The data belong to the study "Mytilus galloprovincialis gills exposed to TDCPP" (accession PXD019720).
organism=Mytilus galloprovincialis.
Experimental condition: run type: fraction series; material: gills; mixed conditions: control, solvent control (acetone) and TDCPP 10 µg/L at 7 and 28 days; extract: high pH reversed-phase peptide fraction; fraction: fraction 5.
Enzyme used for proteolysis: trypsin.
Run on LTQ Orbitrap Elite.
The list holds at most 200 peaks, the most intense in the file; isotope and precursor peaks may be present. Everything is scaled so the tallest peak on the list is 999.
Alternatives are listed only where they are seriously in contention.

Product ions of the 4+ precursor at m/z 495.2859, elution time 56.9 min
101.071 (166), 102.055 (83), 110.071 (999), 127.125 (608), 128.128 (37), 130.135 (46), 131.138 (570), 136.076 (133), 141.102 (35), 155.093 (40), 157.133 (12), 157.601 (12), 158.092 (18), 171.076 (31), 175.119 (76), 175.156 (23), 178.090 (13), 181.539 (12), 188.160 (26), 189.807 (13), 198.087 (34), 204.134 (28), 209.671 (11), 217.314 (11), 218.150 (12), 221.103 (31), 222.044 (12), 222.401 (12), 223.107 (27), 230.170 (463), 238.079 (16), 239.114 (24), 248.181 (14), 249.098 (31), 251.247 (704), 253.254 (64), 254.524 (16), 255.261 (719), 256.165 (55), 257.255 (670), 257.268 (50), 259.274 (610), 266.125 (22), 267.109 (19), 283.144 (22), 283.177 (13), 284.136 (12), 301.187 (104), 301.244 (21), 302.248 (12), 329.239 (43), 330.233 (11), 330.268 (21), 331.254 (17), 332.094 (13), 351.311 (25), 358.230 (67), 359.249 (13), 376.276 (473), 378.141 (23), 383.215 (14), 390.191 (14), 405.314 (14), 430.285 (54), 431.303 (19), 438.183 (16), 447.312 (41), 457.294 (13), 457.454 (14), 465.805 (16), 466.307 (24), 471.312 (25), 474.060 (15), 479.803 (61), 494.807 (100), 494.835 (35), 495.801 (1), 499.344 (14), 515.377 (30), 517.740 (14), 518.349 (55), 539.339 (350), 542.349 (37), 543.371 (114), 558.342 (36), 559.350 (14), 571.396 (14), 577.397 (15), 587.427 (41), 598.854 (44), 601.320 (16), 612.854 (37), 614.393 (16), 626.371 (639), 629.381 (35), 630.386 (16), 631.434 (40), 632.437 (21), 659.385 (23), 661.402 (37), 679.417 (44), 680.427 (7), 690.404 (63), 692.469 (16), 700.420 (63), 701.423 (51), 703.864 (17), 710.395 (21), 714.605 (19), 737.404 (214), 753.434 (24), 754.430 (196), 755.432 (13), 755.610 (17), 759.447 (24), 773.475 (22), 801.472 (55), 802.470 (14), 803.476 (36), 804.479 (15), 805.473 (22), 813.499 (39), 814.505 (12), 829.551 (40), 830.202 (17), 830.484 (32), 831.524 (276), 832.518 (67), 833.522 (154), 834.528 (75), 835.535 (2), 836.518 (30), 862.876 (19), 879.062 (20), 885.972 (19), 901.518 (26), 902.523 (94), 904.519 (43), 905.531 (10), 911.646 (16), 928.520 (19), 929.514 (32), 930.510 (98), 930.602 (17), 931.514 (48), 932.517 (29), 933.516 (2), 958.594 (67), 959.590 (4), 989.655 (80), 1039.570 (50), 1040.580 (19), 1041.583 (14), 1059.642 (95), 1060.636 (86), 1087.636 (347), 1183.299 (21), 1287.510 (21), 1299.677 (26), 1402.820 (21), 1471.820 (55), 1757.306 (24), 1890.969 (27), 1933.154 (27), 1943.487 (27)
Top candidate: (tmt)-K(tmt)LEEEHQSYK(tmt) 99%
Mods: a TMT 6/10/11-plex tag on the N-terminus, a TMT 6/10/11-plex tag on K1 and a TMT 6/10/11-plex tag on K10
Chemical formula: C80[13C]12H147N18[15N]3O26
Calculated mass: 1977.1140 Da
Precursor error: +0.3 ppm
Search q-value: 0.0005
Protein match: Rootletin (MGAL_10B030738, A0A8B6DTX0)
Protein positions: 171-180
Neutral mass: 1977.114 Da
Stretches of unproven order: L2-E3
Fragment annotation: imm(H) = 110.071 | y3 = 626.371 | reporter = 127.125 | reporter = 131.138 | y1 = 376.276 | intact tag = 230.170 | y2 = 539.339 | b5 = 1087.636 | y4-NH3 = 737.404 | y4 = 754.430 | imm(Q) = 101.071 | imm(Y) = 136.076 | a5 = 1059.642 | a5 isotope = 1060.636 | imm(E) = 102.055 | b4 = 958.594 | b4^2+ = 479.803 | reporter = 130.135 | b1 = 587.427 | b3 = 829.551 | reporter = 128.128 | b6^2+ = 612.854 | a4 = 930.602 | y1-NH3 = 359.249 | y4 isotope = 755.432 | b4 isotope = 959.590